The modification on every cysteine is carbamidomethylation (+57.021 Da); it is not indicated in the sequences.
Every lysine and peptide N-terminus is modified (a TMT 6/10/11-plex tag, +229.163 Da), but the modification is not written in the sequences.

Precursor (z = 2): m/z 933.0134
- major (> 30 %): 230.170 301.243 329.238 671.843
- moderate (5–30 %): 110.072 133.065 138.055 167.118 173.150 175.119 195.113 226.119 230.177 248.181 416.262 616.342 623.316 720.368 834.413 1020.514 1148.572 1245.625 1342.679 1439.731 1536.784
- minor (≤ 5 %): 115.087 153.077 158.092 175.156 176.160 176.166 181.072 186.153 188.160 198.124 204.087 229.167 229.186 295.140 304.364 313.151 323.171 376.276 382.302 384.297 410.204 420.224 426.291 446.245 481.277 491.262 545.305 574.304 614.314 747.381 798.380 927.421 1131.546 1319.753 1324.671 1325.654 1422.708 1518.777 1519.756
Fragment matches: 175.119 y1 +R; 416.262 y3 +QL; 545.305 y4 +E; 616.342 y5 +A; 747.381 y6 +M; 834.413 y7 +S; 1020.514 y9 +SV; 1148.572 y10 +Q; 1245.625 y11 +P; 623.316 y11 2+; 1342.679 y12 +P; 671.843 y12 2+; 1439.731 y13 +P; 720.368 y13 2+; 1536.784 y14 +P; 329.238 b1 +V; 426.291 b2 +P; 158.092 y1-NH3; 1131.546 y10-NH3; 614.314 y11-H2O 2+; 1324.671 y12-H2O; 1325.654 y12-NH3; 1422.708 y13-NH3; 1518.777 y14-H2O; 1519.756 y14-NH3; 301.243 a1; 167.118 int(PP-CO); 195.113 int(PP); 198.124 int(PQ-CO); 226.119 int(PQ); 295.140 int(PQS-H2O); 313.151 int(PQS); 323.171 int(PPQ); 410.204 int(PPQS); 420.224 int(PPPQ); 230.170 cleaved tag
Assignment: VPPPPQSVSMAEQLR - 99%
Mods: only the fixed ones
Calculated monoisotopic mass: 1864.0080 Da
Precursor mass error: +2.3 ppm
Matched intensity: 81%
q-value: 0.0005
Taxon: Homo sapiens
Neutral mass: 1864.012 Da
Order not shown by the fragments: S7-V8, Q13-L14

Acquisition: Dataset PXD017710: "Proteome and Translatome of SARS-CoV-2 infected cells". The sample is from Homo sapiens. Experimental condition: run type: fraction series; material: cells; fraction: 5. Enzyme: trypsin. Instrument: Q Exactive HF, HCD.